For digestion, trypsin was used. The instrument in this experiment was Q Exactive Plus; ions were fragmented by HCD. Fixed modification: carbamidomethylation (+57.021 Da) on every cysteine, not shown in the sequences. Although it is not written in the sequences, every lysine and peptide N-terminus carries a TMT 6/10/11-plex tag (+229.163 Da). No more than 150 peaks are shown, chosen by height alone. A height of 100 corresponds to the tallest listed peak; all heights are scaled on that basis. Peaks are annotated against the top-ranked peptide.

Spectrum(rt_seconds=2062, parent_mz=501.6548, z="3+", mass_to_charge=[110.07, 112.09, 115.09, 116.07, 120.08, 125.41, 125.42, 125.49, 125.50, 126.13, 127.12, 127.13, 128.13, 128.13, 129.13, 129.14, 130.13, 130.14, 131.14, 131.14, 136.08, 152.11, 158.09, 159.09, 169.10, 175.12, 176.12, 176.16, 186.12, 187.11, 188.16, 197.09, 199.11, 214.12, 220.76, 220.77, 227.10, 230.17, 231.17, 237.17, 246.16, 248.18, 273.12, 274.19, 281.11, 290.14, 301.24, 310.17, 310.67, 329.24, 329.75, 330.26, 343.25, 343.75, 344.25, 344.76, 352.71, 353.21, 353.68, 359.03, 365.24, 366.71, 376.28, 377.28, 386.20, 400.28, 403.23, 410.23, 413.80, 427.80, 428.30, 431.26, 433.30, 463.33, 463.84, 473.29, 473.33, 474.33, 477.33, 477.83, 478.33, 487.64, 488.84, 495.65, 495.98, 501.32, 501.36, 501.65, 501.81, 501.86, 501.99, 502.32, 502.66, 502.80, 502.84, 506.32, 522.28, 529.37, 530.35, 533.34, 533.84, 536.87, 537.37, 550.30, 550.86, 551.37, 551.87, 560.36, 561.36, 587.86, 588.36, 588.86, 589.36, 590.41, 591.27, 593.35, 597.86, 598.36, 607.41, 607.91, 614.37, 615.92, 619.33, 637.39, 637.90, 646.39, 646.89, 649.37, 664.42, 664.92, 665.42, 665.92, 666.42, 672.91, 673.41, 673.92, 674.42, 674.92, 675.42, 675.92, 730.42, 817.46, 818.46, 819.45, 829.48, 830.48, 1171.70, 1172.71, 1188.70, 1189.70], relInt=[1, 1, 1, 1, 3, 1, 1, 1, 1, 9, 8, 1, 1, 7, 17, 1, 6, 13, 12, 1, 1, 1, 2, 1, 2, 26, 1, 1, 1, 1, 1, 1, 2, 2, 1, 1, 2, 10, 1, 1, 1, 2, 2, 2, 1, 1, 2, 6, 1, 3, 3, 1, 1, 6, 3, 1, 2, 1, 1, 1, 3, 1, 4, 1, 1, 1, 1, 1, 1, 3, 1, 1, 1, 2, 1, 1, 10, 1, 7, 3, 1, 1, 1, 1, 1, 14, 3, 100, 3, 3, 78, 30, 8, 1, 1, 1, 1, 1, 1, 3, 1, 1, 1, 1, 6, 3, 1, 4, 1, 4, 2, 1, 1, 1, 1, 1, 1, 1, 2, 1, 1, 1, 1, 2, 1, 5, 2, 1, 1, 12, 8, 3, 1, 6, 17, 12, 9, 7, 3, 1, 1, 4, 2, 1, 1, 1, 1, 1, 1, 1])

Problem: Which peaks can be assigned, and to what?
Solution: 175.12 y1 +R, 290.14 y2 +D, 403.23 y3 +L, 550.30 y4 +F, 649.37 y5 +V, 817.46 y7 +PA, 587.86 y8^2 +K, 329.24 b1 +V, 343.75 b2^2 +K, 427.80 b4^2 +PA, 477.33 b5^2 +V, 550.86 b6^2 +F, 607.41 b7^2 +L, 664.92 b8^2 +D, 158.09 y1-NH3, 273.12 y2-NH3, 386.20 y3-NH3, 301.24 a1, 495.65 p-H2O^3, 501.65 p^3, 112.09 imm(R-NH3), 120.08 imm(F), 230.17 cleaved tag, 126.13 reporter ion, 127.12 reporter ion, 127.13 reporter ion, 128.13 reporter ion, 128.13 reporter ion, 129.13 reporter ion, 129.14 reporter ion, 130.13 reporter ion, 130.14 reporter ion, 131.14 reporter ion, 131.14 reporter ion, 176.12 y1 13C, 231.17 cleaved tag 13C, 344.25 b2^2 13C, 344.76 b2^2 13C2, 428.30 b4^2 13C, 477.83 b5^2 13C, 495.98 p-H2O^3 13C, 501.99 p^3 13C, 502.32 p^3 13C2, 502.66 p^3 13C3, 551.37 b6^2 13C, 551.87 b6^2 13C2, 588.36 y8^2 13C, 588.86 y8^2 13C2, 589.36 y8^2 13C3, 607.91 b7^2 13C, 665.42 b8^2 13C, 665.92 b8^2 13C2, 666.42 b8^2 13C3, 818.46 y7 13C

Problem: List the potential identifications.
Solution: {"VKPAVFLDR": "99%"}